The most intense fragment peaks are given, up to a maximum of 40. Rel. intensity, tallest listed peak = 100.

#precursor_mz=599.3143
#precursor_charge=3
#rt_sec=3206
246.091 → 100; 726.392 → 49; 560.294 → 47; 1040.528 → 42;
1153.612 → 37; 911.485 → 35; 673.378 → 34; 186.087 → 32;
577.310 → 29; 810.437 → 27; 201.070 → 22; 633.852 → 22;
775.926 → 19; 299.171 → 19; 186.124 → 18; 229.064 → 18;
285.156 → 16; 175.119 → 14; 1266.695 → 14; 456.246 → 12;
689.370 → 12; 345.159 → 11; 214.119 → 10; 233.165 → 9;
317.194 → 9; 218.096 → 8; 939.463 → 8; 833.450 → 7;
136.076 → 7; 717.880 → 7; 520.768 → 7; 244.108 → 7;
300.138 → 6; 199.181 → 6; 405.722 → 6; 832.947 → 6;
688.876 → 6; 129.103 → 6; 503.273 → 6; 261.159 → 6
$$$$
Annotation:
- y1, 175.12
- y3, 317.19
- y4, 503.27
- y5, 560.29
- y6, 673.38
- y7, 810.44
- y7^2, 405.72
- y8, 911.49
- y8^2, 456.25
- y9, 1040.53
- y9^2, 520.77
- y10, 1153.61
- y10^2, 577.31
- y11, 1266.70
- y11^2, 633.85
- y13^2, 726.39
- y14^2, 775.93
- y15^2, 832.95
- b2, 246.09
- b3, 345.16
- y12-H2O^2, 688.88
- y12-NH3^2, 689.37
- y13-NH3^2, 717.88
- b2-NH3, 229.06
- a2, 218.10
- int(GQ), 186.09
- int(NV-CO), 186.12
- int(NV), 214.12
- int(GW), 244.11
- int(VGQ), 285.16
- int(GQI), 299.17
- y15^2+i, 833.45
Candidates:
1. MNVGQILETHLGWAAR (very strong, 99%)
Modified residues: none; Chemical formula: C79H126N24O22S; Theoretical neutral mass: 1794.9199 Da; Precursor error: +0.6 ppm; Share of listed intensity explained: 91%; Bond coverage: 13 of 15; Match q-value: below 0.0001

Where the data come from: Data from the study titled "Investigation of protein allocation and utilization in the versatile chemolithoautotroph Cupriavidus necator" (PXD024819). The sample was taken from Cupriavidus necator H16. Sample conditions: strain: H16 (DSM 428); genome: GCA_000009285.2; material: whole cells; setting: chemostat steady state; medium: minimal medium, ammonium limitation (fructose carbon source); dilution rate: 0.25 per hour. Peptides were produced with trypsin as the protease. Instrument: Q Exactive HF (fragmentation by HCD).